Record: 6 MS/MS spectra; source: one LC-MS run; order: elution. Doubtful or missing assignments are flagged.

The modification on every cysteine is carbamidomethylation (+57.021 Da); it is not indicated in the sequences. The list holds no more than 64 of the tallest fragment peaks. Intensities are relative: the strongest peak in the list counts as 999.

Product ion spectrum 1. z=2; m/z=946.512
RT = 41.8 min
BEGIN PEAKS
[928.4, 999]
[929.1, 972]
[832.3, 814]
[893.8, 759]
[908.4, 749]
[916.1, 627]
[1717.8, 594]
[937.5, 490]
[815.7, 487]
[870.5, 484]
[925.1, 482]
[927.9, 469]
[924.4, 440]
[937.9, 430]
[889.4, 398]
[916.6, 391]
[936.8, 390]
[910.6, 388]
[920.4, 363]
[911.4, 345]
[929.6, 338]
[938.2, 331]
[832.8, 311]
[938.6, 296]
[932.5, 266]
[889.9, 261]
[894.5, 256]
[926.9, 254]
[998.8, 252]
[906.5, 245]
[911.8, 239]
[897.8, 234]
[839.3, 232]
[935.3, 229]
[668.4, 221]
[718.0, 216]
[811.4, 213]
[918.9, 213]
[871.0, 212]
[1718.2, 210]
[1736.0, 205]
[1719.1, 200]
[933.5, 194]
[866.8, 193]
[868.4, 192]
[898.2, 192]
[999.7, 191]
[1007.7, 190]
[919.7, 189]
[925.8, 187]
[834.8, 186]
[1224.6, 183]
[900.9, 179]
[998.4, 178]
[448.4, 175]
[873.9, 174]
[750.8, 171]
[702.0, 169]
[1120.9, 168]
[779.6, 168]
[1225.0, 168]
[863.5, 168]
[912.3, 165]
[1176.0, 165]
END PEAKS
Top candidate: RQAVVNPENTFFSVKR
How sure: 0.90
Modifications: none; Share of listed intensity explained: 11%; Bond coverage: 4 of 15; Order not fixed by the main ion series: Q2-N6, P7-E8, N9-K15
Labelled peaks: 1717.8 = b15, 937.5 = precursor-H2O 2+, 894.5 = b8, 668.4 = b6, 1736.0 = y15, 868.4 = y15 2+, 1224.6 = y10, 998.4 = y8

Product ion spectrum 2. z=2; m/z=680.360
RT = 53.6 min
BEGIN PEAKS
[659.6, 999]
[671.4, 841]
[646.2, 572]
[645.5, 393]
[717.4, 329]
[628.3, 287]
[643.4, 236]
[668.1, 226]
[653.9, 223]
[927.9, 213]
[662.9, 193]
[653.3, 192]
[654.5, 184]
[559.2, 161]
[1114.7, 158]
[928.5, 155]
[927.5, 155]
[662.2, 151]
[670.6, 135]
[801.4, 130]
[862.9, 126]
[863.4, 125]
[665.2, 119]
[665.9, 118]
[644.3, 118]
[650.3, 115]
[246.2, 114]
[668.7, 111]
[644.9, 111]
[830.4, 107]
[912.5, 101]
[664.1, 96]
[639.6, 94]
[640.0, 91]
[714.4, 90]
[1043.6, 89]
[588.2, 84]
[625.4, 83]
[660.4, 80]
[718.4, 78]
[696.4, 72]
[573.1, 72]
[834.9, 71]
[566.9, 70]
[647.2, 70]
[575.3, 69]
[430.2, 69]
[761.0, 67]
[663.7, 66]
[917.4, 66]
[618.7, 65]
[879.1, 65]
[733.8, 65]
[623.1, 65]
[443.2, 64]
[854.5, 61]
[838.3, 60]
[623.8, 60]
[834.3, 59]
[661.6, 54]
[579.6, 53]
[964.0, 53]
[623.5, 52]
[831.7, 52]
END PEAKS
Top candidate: SQTSSPENVLLGK
How sure: 0.65
Labelled peaks: 671.4 = precursor-H2O 2+, 717.4 = b7, 643.4 = y6, 644.3 = y6 isotope, 912.5 = b9-H2O, 1043.6 = y10 or b10, 588.2 = b6, 718.4 = b7 isotope, 430.2 = y4

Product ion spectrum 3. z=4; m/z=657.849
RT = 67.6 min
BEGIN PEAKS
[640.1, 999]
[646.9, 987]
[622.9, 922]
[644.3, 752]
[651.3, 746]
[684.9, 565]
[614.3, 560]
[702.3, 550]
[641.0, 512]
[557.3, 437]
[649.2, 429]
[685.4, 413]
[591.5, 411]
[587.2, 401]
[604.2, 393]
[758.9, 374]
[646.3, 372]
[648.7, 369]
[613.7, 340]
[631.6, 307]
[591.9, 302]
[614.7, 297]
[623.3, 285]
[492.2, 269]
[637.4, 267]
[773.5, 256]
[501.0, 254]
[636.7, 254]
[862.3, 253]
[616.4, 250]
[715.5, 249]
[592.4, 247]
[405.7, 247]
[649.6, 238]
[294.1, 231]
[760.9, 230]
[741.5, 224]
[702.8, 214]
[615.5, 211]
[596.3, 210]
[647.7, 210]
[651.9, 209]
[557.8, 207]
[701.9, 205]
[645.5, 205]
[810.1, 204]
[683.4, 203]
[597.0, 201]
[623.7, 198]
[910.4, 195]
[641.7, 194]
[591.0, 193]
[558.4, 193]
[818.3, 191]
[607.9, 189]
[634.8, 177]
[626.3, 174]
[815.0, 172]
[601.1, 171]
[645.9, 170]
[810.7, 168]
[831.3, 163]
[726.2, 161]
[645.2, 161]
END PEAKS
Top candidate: HNGPNYVFALLTGYRDPPAGISIR
How sure: 0.90
Modifications: none; Share of listed intensity explained: 15%; Bond coverage: 7 of 23; Order not fixed by the main ion series: H1-Y6, V7-A9, G13-D16, A19-R24
Labelled peaks: 651.3 = y12 2+, 702.3 = y13 2+, 557.3 = b10 2+, 758.9 = y14 2+, 501.0 = b9 2+, 616.4 = y6, 683.4 = b6, 815.0 = y15 2+, 810.7 = y8

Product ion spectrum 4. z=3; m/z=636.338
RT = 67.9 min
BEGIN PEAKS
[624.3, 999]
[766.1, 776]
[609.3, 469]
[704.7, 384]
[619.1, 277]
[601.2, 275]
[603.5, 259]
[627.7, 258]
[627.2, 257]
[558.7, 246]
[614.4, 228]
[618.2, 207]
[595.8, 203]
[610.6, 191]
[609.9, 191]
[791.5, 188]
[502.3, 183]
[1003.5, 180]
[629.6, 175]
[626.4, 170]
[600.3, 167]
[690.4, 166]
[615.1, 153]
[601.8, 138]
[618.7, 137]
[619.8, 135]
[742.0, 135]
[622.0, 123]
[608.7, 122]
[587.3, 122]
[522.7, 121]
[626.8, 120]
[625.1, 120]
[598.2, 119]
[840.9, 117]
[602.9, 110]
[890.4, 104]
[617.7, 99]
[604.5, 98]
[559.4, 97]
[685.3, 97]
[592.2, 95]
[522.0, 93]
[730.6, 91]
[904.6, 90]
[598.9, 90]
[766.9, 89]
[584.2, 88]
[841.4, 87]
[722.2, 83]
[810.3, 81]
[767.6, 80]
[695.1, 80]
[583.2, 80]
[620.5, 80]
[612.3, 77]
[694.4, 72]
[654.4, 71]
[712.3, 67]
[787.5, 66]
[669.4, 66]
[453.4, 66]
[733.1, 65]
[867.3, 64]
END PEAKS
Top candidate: M[+15.9949]ILQQMELITSTDVIR
How sure: 0.55
Runners-up: MILQQM[+15.9949]ELITSTDVIR 0.35
Labelled peaks (first sequence): 609.3 = b10 2+, 603.5 = y5, 791.5 = y7, 502.3 = y4 or b4, 1003.5 = b8, 690.4 = y6, 890.4 = b7, 604.5 = y5 isotope, 767.6 = y13 2+, 612.3 = b5-H2O

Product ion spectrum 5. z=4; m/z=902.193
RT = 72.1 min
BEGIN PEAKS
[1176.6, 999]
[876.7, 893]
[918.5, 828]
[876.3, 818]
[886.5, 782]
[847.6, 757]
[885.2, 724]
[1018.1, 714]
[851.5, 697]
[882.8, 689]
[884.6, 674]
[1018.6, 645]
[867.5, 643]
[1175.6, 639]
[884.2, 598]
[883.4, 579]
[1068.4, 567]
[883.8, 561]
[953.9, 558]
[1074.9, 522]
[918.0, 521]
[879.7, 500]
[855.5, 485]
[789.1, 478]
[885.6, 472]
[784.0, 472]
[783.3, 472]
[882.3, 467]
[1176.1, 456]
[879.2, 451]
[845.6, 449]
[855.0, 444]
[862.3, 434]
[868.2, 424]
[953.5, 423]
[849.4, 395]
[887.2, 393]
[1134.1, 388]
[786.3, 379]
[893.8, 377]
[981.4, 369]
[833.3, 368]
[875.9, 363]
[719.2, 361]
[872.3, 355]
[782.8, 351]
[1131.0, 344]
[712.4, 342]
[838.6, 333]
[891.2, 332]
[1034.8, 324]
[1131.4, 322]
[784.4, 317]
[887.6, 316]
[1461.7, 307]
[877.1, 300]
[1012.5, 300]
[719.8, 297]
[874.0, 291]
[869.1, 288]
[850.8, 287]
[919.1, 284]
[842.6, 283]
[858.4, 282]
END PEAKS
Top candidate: SRGFGFVTMSSVSEVEAAAQQFNGYELDGRPLR
How sure: 0.90
Modifications: none; Share of listed intensity explained: 11%; Bond coverage: 4 of 32; Order not fixed by the main ion series: S1-V15, A18-N23, G24-R33
Labelled peaks: 886.5 = b17 2+, 1018.1 = y18 2+, 1175.6 = y10, 953.9 = y17 2+, 918.0 = y16 2+, 850.8 = b16 2+

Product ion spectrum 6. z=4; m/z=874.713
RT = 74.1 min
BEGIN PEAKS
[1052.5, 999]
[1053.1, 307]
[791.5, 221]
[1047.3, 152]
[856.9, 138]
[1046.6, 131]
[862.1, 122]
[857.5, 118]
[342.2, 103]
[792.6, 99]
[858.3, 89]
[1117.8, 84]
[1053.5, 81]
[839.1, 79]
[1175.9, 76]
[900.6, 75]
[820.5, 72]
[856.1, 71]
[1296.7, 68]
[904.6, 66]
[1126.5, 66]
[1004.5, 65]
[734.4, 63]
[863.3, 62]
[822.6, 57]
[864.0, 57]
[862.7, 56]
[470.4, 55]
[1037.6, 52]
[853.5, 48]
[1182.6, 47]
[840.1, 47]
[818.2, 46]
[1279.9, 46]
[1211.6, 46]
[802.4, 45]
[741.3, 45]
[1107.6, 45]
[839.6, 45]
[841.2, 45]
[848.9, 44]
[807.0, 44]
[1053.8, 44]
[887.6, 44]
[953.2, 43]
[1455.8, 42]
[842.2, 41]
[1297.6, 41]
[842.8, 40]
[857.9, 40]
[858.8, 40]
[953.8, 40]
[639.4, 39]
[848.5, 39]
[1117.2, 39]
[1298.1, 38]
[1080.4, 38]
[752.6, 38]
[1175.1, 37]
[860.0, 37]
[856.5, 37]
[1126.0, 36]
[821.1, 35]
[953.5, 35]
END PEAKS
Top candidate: NAGVPTVPGSDGLLQSTEEAVRVANEIGFPVMIK
How sure: 0.60
Labelled peaks: 1052.5 = b12, 791.5 = y7, 1046.6 = y30-H2O 3+ or y30-NH3 3+, 342.2 = b4, 792.6 = y7 isotope, 1296.7 = b26 2+, 904.6 = y8, 734.4 = y6, 822.6 = y15 2+, 853.5 = b18-H2O 2+, 639.4 = b7, 1175.1 = b24 2+

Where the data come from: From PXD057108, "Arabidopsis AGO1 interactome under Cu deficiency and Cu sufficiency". The material is from Arabidopsis thaliana. Sample details: strain: Col-0; material: seedlings; time: 12 days growth; extract: Strep-Tactin affinity purification of TST-AGO1 complexes. Digestion protease: trypsin. The instrument was Orbitrap Fusion, and the fragmentation method was CID. Fragment masses are of low resolution, good to about 0.5 m/z.